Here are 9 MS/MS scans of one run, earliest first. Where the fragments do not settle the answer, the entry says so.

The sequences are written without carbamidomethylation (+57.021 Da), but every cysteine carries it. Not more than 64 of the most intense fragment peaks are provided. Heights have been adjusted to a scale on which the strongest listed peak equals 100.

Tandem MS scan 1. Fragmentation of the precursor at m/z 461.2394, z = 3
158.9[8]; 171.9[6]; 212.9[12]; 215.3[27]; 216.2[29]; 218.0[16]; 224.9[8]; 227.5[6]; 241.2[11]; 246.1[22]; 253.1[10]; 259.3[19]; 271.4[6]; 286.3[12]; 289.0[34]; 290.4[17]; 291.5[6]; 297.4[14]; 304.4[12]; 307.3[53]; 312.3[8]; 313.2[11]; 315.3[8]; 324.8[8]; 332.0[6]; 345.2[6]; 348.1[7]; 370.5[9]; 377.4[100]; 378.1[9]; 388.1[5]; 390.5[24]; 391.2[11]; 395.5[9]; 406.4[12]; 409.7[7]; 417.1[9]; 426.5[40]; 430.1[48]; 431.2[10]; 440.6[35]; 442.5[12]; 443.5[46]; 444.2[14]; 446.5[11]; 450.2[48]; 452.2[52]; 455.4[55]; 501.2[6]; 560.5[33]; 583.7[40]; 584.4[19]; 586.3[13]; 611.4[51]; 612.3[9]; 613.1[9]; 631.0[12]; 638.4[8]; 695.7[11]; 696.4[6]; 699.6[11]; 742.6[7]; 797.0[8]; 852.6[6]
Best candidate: unknown

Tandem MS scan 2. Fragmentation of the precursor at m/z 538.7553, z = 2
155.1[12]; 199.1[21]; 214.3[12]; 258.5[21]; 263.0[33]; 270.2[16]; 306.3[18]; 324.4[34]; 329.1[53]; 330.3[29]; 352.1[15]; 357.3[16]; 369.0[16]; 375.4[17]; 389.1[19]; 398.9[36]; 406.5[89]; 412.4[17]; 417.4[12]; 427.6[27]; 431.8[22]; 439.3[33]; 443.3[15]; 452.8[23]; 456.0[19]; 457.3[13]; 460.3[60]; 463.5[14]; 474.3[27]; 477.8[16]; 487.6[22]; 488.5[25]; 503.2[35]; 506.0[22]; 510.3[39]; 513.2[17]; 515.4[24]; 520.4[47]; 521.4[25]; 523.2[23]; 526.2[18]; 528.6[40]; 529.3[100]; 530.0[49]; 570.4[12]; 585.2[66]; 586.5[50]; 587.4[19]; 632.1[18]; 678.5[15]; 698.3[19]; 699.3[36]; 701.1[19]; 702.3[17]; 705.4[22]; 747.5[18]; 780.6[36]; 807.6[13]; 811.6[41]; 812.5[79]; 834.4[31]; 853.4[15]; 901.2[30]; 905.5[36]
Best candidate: no confident match

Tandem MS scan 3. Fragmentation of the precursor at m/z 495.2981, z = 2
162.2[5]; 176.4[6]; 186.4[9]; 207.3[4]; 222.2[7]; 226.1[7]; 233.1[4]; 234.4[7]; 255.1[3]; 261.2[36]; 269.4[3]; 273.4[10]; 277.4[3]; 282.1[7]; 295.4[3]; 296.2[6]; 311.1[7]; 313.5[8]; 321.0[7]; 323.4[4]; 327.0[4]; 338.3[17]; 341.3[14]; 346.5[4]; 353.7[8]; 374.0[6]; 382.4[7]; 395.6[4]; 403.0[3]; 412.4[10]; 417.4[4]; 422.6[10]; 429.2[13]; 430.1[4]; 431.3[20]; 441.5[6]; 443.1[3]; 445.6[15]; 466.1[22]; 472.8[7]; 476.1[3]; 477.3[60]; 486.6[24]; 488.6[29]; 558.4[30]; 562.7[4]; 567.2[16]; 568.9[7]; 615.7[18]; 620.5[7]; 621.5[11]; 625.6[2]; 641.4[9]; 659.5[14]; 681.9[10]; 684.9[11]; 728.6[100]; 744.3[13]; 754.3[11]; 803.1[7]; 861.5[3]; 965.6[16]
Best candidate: not identified

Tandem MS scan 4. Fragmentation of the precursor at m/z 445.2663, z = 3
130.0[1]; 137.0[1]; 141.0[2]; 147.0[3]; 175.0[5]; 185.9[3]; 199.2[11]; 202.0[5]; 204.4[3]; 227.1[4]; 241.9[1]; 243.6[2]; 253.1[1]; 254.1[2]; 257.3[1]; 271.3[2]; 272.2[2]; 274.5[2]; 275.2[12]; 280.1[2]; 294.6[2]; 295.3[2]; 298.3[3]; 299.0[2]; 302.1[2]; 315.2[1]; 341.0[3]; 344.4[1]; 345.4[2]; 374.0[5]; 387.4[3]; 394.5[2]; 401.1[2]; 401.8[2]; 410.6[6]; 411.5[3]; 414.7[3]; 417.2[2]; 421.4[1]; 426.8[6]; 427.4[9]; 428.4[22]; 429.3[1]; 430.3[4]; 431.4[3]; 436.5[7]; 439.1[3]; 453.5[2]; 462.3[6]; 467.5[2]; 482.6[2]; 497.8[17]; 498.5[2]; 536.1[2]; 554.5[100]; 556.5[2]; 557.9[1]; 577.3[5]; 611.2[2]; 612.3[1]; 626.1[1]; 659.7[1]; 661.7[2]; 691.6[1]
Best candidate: LLIAAALADHPTK
Reliability: 95%
Competing matches: -
Fragment assignments: 147.0 [y1 +K] | 462.3 [y9 2+] | 497.8 [y10 2+ +A] | 554.5 [y11 2+ +I] | 227.1 [b2 +LL] | 199.2 [a2]

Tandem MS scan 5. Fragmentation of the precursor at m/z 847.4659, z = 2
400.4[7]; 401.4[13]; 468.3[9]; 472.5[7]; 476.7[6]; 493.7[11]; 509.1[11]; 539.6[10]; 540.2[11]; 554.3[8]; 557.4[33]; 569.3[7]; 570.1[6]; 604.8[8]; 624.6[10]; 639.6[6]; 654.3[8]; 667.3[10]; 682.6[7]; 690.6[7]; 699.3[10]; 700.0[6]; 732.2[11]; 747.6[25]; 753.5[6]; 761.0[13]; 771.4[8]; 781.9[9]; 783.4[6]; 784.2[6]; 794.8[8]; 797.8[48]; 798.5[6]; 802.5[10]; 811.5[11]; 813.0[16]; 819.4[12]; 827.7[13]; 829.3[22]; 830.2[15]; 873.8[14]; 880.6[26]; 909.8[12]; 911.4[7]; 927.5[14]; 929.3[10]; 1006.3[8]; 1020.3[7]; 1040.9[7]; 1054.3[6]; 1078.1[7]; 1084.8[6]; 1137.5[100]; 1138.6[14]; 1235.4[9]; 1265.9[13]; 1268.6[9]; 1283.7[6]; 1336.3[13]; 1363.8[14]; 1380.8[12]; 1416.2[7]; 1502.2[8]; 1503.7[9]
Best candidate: not identified

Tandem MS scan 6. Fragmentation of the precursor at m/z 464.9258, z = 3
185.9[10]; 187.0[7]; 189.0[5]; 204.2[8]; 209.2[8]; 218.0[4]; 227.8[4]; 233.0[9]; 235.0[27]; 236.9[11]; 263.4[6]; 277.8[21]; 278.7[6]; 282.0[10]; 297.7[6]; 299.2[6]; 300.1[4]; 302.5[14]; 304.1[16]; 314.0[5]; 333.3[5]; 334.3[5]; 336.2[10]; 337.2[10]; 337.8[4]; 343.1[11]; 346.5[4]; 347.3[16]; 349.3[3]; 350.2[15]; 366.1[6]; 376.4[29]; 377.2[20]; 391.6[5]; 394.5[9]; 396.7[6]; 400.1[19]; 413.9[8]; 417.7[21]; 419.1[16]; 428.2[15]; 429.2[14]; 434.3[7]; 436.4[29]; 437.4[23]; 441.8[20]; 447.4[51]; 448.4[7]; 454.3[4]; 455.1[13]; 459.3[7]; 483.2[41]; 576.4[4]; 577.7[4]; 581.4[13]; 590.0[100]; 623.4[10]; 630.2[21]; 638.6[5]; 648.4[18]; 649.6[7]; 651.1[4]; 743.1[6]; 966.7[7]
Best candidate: not identified

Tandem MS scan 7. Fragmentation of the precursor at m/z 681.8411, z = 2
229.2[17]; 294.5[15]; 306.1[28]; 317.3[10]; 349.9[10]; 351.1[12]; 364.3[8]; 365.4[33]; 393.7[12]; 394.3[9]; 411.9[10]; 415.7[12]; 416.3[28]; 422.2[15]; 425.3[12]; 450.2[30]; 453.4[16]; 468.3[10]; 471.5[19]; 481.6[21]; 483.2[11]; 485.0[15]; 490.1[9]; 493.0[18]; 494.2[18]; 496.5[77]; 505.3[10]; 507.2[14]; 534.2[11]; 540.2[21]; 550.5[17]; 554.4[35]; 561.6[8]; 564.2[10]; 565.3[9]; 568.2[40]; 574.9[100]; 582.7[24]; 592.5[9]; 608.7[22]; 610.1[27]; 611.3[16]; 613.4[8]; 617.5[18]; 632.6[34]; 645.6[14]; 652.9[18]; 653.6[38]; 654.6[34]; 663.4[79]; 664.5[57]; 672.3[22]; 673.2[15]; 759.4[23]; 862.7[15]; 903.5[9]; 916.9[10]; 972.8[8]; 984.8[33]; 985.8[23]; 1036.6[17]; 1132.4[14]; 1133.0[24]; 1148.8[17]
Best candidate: unassigned

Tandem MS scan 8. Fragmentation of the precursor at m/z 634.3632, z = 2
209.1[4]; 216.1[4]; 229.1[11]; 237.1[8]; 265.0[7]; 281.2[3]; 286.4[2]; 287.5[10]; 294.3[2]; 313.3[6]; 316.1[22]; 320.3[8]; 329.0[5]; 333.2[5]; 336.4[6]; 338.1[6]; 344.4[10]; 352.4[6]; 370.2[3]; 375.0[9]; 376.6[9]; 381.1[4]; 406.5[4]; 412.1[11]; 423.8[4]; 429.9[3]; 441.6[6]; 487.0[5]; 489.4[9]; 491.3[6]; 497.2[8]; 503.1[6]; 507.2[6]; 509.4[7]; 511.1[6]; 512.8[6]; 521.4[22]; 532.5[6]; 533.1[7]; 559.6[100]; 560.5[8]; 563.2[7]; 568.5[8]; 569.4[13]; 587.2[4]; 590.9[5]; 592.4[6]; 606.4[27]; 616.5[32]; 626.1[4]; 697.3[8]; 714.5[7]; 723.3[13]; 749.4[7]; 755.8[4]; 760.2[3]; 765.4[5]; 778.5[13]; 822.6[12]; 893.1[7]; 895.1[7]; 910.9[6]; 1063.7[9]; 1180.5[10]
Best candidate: not identified

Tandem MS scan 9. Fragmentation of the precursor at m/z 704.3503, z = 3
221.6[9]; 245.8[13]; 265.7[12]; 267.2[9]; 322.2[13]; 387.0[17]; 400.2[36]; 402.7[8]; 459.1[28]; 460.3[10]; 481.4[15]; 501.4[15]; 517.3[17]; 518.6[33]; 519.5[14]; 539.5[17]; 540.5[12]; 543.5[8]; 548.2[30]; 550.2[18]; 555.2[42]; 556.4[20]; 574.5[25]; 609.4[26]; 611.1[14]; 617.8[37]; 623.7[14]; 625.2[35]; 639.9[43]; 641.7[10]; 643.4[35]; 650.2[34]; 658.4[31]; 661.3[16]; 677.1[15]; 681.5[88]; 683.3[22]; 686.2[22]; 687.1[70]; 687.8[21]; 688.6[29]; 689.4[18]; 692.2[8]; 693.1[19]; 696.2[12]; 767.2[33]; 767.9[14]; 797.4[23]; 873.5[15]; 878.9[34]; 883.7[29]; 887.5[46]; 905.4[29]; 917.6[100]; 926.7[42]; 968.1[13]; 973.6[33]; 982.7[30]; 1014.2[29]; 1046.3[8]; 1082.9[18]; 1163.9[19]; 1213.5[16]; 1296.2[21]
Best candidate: unknown

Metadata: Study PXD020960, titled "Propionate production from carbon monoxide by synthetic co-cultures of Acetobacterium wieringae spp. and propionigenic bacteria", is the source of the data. Species listed for the study: Acetobacterium wieringae and Anaerotignum neopropionicum DSM 3847. The sample: strain: Acetobacterium wieringae strain JM + Anaerotignum neopropionicum DSM 3847; material: cell pellet; treatment: carbon monoxide with 20 mM acetate; medium: basal medium with 1 mM formate, 0.1 g/L yeast extract, 20 mM acetate, CO/N2/CO2 (50:30:20) headspace; time: day 15; extract: SDS lysate, in-gel trypsin digest; fraction: gel slice 2. Enzyme used for proteolysis: trypsin. Acquisition details: instrument LTQ Orbitrap, fragmentation CID. Fragment masses are of low resolution, good to about 0.5 m/z.